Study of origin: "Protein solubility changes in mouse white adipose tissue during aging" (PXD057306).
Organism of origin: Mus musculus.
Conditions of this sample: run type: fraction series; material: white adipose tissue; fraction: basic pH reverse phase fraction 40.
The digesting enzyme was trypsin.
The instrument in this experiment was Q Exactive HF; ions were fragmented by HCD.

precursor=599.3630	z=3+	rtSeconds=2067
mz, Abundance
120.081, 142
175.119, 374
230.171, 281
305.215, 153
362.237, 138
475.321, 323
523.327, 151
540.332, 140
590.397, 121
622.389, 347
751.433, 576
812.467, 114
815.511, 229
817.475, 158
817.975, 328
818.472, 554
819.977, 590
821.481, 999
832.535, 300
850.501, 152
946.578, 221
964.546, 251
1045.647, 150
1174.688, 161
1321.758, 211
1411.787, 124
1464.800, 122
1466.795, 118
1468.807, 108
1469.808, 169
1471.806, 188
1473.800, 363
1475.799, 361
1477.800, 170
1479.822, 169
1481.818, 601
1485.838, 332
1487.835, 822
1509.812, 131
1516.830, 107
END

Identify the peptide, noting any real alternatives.
1. [TMTpro]-GLFEVNPQK[TMTpro]R (0.99)

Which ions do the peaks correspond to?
{"b4": 751.43, "y1": 175.12, "b3": 622.39, "b2": 475.32, "y4": 832.54, "b6": 964.55, "y4-NH3": 815.51, "y5": 946.58, "y8": 1321.76, "y7": 1174.69, "tag ion": 305.22, "b5": 850.50, "y6++": 523.33, "y6": 1045.65, "F immonium": 120.08, "b1": 362.24, "y2-NH3": 590.40}

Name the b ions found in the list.
b1, b2, b3, b4, b5 and b6.

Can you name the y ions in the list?
y1, y4, y5, y6, y7 and y8.

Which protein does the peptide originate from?
Adipocyte plasma membrane-associated protein (Apmap, Q9D7N9), residues 170 to 179.